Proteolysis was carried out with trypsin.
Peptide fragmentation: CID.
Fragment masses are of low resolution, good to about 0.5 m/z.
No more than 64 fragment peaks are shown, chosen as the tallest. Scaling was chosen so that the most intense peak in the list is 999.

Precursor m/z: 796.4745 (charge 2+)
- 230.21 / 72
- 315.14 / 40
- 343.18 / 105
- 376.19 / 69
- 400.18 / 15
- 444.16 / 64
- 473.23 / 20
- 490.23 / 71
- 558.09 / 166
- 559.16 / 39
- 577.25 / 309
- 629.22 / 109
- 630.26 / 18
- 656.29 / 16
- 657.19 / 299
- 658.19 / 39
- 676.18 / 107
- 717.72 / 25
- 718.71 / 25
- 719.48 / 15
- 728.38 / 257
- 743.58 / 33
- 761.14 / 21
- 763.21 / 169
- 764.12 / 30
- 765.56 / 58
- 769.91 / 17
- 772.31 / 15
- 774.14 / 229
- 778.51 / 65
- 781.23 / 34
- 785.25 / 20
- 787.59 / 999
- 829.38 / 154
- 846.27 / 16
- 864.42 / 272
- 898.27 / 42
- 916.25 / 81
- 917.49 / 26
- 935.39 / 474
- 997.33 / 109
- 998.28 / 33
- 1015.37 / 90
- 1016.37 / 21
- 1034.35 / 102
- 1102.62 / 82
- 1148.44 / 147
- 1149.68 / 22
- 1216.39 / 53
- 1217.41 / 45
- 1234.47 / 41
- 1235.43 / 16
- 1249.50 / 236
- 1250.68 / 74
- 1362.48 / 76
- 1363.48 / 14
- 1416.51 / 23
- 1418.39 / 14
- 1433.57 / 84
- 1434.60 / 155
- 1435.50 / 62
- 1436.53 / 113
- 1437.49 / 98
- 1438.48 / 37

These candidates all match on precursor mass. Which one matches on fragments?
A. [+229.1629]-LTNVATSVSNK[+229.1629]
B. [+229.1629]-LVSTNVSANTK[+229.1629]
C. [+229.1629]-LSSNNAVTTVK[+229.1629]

Best fit: A
Matching b and y ions: 20 for A, 5 for B and 5 for C.

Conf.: 99%
Marked peaks: 376.19 y1 +K[+229.1629], 490.23 y2 +N, 577.25 y3 +S, 676.18 y4 +V, 763.21 y5 +S, 864.42 y6 +T, 935.39 y7 +A, 1034.35 y8 +V, 1148.44 y9 +N, 1249.50 y10 +T, 343.18 b1 +[+229.1629]-L, 444.16 b2 +T, 558.09 b3 +N, 657.19 b4 +V, 728.38 b5 +A, 829.38 b6 +T, 916.25 b7 +S, 1015.37 b8 +V, 1102.62 b9 +S, 1216.39 b10 +N, 846.27 y6-H2O, 898.27 b7-H2O, 997.33 b8-H2O, 315.14 a1, 629.22 a4, 787.59 p-H2O^2, 764.12 y5 iso1, 1217.41 b10 iso1, 1250.68 y10 iso1